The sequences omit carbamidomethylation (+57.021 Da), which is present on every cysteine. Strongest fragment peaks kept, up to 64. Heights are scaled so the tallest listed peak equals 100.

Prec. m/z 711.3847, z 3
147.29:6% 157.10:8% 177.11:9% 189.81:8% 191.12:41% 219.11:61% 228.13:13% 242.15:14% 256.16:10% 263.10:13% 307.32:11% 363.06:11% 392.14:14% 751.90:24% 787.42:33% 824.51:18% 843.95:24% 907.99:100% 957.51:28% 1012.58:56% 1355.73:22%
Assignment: FAVGALAFDEVSTAVEHLKK (probable)
Modifications: none | Molecular formula: C98H154N24O29 | Precursor mass error: +0.4 ppm | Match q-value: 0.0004 | Residues the ladder does not order: F1-A2, G4-A5, D9-V11, S12-T13, A14-K20
What each peak is: 907.99 y17^2, 219.11 b2, 1012.58 y9, 191.12 a2, 787.42 y14^2, 957.51 y18^2, 843.95 y15^2, 751.90 y13^2, 1355.73 y12, 824.51 y7, 242.15 GAL internal, 263.10 FD internal, 228.13 AVG internal, 157.10 VG internal

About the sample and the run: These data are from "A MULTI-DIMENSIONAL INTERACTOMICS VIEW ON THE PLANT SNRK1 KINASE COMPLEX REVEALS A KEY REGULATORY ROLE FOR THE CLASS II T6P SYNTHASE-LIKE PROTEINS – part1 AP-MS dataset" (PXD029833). Derived from Arabidopsis thaliana. The proteins underwent trypsin digestion.